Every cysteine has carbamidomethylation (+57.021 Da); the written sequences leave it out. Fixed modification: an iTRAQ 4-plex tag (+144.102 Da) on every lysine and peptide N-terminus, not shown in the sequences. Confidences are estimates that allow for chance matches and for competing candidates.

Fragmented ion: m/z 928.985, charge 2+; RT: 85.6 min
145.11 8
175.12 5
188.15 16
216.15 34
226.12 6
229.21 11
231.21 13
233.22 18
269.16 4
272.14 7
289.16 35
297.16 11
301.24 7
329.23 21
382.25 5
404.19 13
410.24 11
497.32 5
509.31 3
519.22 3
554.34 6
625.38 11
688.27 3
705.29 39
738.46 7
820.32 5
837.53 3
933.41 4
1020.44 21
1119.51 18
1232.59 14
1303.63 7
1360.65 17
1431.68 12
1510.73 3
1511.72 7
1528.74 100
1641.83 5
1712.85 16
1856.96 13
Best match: ALPAGALVSLDWDDNR (secure, 99%)
Modified residues: only the fixed ones
Intensity explained: 88%
Backbone bonds with an ion: 15 of 15
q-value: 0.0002
Measured neutral mass: 1855.955 Da
Residues the ladder does not order: none
Peaks accounted for: y1 = 175.12 | y2 = 289.16 | y3 = 404.19 | y4 = 519.22 | y5 = 705.29 | y6 = 820.32 | y7 = 933.41 | y8 = 1020.44 | y9 = 1119.51 | y10 = 1232.59 | y11 = 1303.63 | y12 = 1360.65 | y13 = 1431.68 | y14 = 1528.74 | y15 = 1641.83 | b1 = 216.15 | b2 = 329.23 | b4 = 497.32 | b5 = 554.34 | b6 = 625.38 | b7 = 738.46 | b8 = 837.53 | y2-NH3 = 272.14 | y5-NH3 = 688.27 | y14-H2O = 1510.73 | y14-NH3 = 1511.72 | a1 = 188.15 | a2 = 301.24 | precursor = 1856.96 | internal PAG = 226.12 | internal PAGA = 297.16 | internal PAGAL = 410.24 | internal PAGALV = 509.31 | tag ion = 145.11

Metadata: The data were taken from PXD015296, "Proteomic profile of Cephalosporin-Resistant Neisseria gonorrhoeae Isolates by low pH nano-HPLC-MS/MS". Organism: Neisseria gonorrhoeae. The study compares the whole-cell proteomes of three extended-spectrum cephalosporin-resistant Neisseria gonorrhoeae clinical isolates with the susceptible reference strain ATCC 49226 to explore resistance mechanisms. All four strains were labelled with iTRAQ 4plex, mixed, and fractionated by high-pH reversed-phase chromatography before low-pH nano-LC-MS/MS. Enzyme: trypsin. Spectrometer: Q Exactive.